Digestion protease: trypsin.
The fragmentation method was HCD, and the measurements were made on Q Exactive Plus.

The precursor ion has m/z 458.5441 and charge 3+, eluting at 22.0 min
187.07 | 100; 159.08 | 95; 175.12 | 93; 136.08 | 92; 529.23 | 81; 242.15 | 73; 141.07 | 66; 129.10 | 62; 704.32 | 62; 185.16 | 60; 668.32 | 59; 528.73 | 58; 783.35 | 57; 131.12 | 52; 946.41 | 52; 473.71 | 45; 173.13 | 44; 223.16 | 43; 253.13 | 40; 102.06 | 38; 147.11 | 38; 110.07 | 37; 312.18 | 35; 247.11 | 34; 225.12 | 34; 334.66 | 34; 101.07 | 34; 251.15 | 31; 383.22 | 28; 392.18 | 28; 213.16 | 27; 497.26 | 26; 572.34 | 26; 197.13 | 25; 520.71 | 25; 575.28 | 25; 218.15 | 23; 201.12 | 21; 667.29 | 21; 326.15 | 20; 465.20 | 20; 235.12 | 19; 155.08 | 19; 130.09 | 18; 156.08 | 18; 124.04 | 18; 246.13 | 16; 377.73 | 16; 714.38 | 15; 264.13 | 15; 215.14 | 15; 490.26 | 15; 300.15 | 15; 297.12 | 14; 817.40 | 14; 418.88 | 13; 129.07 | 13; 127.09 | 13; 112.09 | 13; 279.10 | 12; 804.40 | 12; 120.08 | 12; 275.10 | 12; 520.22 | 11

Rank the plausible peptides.
GELQYDGNNAHR [confident, 99%]

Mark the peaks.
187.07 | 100 b2; 159.08 | 95 a2; 175.12 | 93 y1; 136.08 | 92 immonium Y; 529.23 | 81 y9-NH3 2+; 242.15 | 73 LQ internal; 141.07 | 66 ?; 129.10 | 62 ?; 704.32 | 62 ?; 185.16 | 60 ?; 668.32 | 59 y6; 528.73 | 58 y9-H2O 2+; 783.35 | 57 y7; 131.12 | 52 ?; 946.41 | 52 y8; 473.71 | 45 y8 2+; 173.13 | 44 ?; 223.16 | 43 ?; 253.13 | 40 ?; 102.06 | 38 immonium E; 147.11 | 38 ?; 110.07 | 37 immonium H; 312.18 | 35 y2; 247.11 | 34 ?; 225.12 | 34 ?; 334.66 | 34 y6 2+; 101.07 | 34 immonium Q; 251.15 | 31 ?; 383.22 | 28 y3; 392.18 | 28 y7 2+; 213.16 | 27 ?; 497.26 | 26 y4; 572.34 | 26 ?; 197.13 | 25 ?; 520.71 | 25 ?; 575.28 | 25 ?; 218.15 | 23 ?; 201.12 | 21 ?; 667.29 | 21 ?; 326.15 | 20 y6-NH3 2+; 465.20 | 20 y8-NH3 2+; 235.12 | 19 ?; 155.08 | 19 ?; 130.09 | 18 ?; 156.08 | 18 ?; 124.04 | 18 ?; 246.13 | 16 ?; 377.73 | 16 ?; 714.38 | 15 ?; 264.13 | 15 ?; 215.14 | 15 ?; 490.26 | 15 ?; 300.15 | 15 b3; 297.12 | 14 ?; 817.40 | 14 ?; 418.88 | 13 ?; 129.07 | 13 ?; 127.09 | 13 ?; 112.09 | 13 immonium R-NH3; 279.10 | 12 YD internal; 804.40 | 12 ?; 120.08 | 12 ?; 275.10 | 12 ?; 520.22 | 11 ?

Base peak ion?
The ion b2 gives the peak at m/z 187.07; it corresponds to the first 2 residues (GE), charge 1+.